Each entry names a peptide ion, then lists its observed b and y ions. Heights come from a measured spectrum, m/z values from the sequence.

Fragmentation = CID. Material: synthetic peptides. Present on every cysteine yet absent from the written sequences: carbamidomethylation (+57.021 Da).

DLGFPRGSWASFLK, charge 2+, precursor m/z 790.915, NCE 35
> 229.118  13 <b2>
> 260.197  50 <y2>
> 286.140  36 <b3>
> 372.195  4 <b7^2>
> 407.265  47 <y3>
> 433.208  17 <b4>
> 448.237  4 <y8^2>
> 494.297  62 <y4>
> 526.288  12 <y9^2>
> 544.270  9 <b10^2>
> 565.334  35 <y5>
> 574.814  56 <y10^2>
> 587.786  22 <b11^2>
> 648.348  37 <y11^2>
> 661.320  26 <b12^2>
> 676.859  101 <y12^2>
> 686.362  45 <b6>
> 717.862  36 <b13^2>
> 733.401  1000 <y13^2>
> 743.383  23 <b7>
> 751.414  64 <y6>
> 830.416  19 <b8>
> 838.446  13 <y7>
> 895.467  37 <y8>
> 1016.495  41 <b9>
> 1051.568  9 <y9>
> 1087.532  76 <b10>
> 1148.621  88 <y10>
> 1174.564  115 <b11>
> 1295.690  3 <y11>
> 1321.632  194 <b12>
> 1352.711  17 <y12>
> 1434.716  176 <b13>

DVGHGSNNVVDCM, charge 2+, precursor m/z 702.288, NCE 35
> 215.103  9 <b2>
> 272.124  11 <b3>
> 277.122  9 <b6^2>
> 310.089  180 <y2>
> 334.143  3 <b7^2>
> 391.165  5 <b8^2>
> 409.183  17 <b4>
> 425.116  327 <y3>
> 440.699  22 <b9^2>
> 466.204  11 <b5>
> 490.233  37 <b10^2>
> 524.184  293 <y4>
> 547.747  49 <b11^2>
> 553.237  25 <b6>
> 566.729  3 <y10^2>
> 595.240  115 <y11^2>
> 623.253  64 <y5>
> 627.762  298 <b12^2>
> 667.279  51 <b7>
> 737.296  27 <y6>
> 781.322  74 <b8>
> 851.339  21 <y7>
> 880.391  653 <b9>
> 938.371  6 <y8>
> 979.459  1000 <b10>
> 995.392  21 <y9>
> 1094.486  325 <b11>
> 1132.451  3 <y10>
> 1189.472  29 <y11>
> 1254.517  20 <b12>

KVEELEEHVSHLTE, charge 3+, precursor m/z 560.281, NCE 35
> 179.110  2 <b3^2>
> 228.171  26 <b2>
> 249.108  279 <y2>
> 250.129  41 <y4^2>
> 300.174  21 <b5^2>
> 343.179  4 <y6^2>
> 357.213  23 <b3>
> 362.192  29 <y3>
> 411.709  91 <y7^2>
> 429.216  35 <b7^2>
> 476.230  224 <y8^2>
> 486.256  206 <b4>
> 497.746  264 <b8^2>
> 540.751  35 <y9^2>
> 547.280  180 <b9^2>
> 586.283  111 <y5>
> 590.796  33 <b10^2>
> 597.293  69 <y10^2>
> 599.340  63 <b5>
> 659.325  603 <b11^2>
> 661.815  55 <y11^2>
> 685.352  132 <y6>
> 715.867  1000 <b12^2>
> 726.336  533 <y12^2>
> 728.383  203 <b6>
> 766.391  923 <b13^2>
> 775.870  813 <y13^2>
> 822.410  41 <y7>
> 857.425  66 <b7>
> 951.453  13 <y8>
> 994.484  16 <b8>
> 1080.496  7 <y9>
> 1093.552  19 <b9>
> 1180.584  13 <b10>
> 1193.580  2 <y10>
> 1322.622  2 <y11>

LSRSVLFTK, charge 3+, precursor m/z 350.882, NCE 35
> 147.113  21 <y1>
> 179.116  1 <b3^2>
> 198.118  34 <y3^2>
> 201.123  20 <b2>
> 222.632  5 <b4^2>
> 248.160  40 <y2>
> 254.660  137 <y4^2>
> 272.166  110 <b5^2>
> 304.194  6 <y5^2>
> 328.708  60 <b6^2>
> 357.224  13 <b3>
> 395.229  361 <y3>
> 402.242  25 <b7^2>
> 425.761  100 <y7^2>
> 444.257  10 <b4>
> 452.766  10 <b8^2>
> 469.277  1000 <y8^2>
> 508.313  227 <y4>
> 543.325  171 <b5>
> 607.381  3 <y5>
> 656.409  20 <b6>
> 694.413  1 <y6>
> 803.477  1 <b7>

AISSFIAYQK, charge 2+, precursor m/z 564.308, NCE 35
> 185.128  155 <b2>
> 272.160  61 <b3>
> 275.171  31 <y2>
> 359.193  19 <b4>
> 385.216  9 <y6^2>
> 428.732  3 <y7^2>
> 438.235  462 <y3>
> 472.248  186 <y8^2>
> 506.261  156 <b5>
> 509.272  326 <y4>
> 528.790  34 <y9^2>
> 619.345  160 <b6>
> 622.356  433 <y5>
> 690.382  272 <b7>
> 769.424  166 <y6>
> 853.445  59 <b8>
> 856.456  148 <y7>
> 943.488  1000 <y8>
> 981.504  86 <b9>
> 1056.572  1 <y9>

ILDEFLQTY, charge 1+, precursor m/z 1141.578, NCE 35
> 342.202  17 <b3>
> 411.187  25 <y3>
> 471.245  64 <b4>
> 524.271  37 <y4>
> 618.313  425 <b5>
> 671.340  66 <y5>
> 731.397  551 <b6>
> 800.383  25 <y6>
> 859.456  1000 <b7>
> 915.409  66 <y7>
> 960.504  843 <b8>
> 1028.494  7 <y8>

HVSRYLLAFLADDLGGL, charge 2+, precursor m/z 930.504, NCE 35
> 324.167  27 <b3>
> 359.229  52 <y4>
> 470.772  47 <b8^2>
> 474.256  72 <y5>
> 480.268  68 <b4>
> 544.306  148 <b9^2>
> 589.283  138 <y6>
> 600.848  83 <b10^2>
> 636.367  161 <b11^2>
> 643.331  83 <b5>
> 660.320  253 <y7>
> 693.880  162 <b12^2>
> 751.394  1000 <b13^2>
> 756.415  435 <b6>
> 773.404  445 <y8>
> 807.936  823 <b14^2>
> 812.441  134 <y15^2>
> 836.446  690 <b15^2>
> 861.975  114 <y16^2>
> 864.957  623 <b16^2>
> 869.499  740 <b7>
> 920.472  543 <y9>
> 940.536  591 <b8>
> 991.509  176 <y10>
> 1087.605  736 <b9>
> 1104.594  124 <y11>
> 1200.689  607 <b10>
> 1217.678  47 <y12>
> 1271.726  339 <b11>
> 1380.741  30 <y13>
> 1386.753  279 <b12>
> 1501.780  111 <b13>
> 1536.842  16 <y14>
> 1614.864  31 <b14>
> 1623.874  175 <y15>
> 1722.943  10 <y16>

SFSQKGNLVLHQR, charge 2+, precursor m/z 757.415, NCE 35
> 235.108  44 <b2>
> 303.178  89 <y2>
> 318.161  5 <b6^2>
> 322.140  32 <b3>
> 375.182  12 <b7^2>
> 383.240  20 <y6^2>
> 440.236  249 <y3>
> 440.262  249 <y7^2>
> 450.198  24 <b4>
> 481.259  8 <b9^2>
> 532.820  92 <y9^2>
> 553.320  415 <y4>
> 578.293  28 <b5>
> 596.849  35 <y10^2>
> 606.330  23 <b11^2>
> 635.315  56 <b6>
> 640.365  355 <y11^2>
> 652.389  221 <y5>
> 670.359  87 <b12^2>
> 749.358  1000 <b7>
> 765.473  99 <y6>
> 862.442  59 <b8>
> 879.516  132 <y7>
> 936.537  814 <y8>
> 961.510  91 <b9>
> 1064.632  157 <y9>
> 1074.594  91 <b10>
> 1192.691  24 <y10>
> 1211.653  129 <b11>
> 1279.723  35 <y11>
> 1339.712  61 <b12>